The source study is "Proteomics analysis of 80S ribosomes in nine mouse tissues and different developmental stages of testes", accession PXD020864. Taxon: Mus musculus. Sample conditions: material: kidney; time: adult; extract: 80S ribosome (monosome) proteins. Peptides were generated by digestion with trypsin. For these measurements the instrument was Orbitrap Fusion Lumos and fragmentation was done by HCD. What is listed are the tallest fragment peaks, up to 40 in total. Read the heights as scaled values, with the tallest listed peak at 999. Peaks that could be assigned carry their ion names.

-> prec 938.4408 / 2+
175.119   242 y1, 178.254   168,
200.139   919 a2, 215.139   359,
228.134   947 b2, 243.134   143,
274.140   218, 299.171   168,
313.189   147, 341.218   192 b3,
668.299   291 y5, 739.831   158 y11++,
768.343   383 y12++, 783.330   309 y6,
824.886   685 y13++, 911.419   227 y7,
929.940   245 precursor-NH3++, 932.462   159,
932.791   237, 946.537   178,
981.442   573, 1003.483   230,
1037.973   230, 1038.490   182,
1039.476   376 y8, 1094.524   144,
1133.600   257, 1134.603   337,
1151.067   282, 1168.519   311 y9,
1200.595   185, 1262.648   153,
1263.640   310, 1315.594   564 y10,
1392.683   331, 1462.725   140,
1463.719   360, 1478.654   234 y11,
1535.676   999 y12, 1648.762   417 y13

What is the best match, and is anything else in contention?
NIIGYFEQKDSENYR (90%)

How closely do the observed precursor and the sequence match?
Calculated m/z 938.4472 implies an error of -6.8 ppm.

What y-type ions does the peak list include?
y1, y5, y6, y7, y8, y9, y10, y11, y12 and y13.

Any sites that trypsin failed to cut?
1, after K9.

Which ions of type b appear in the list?
b2 and b3.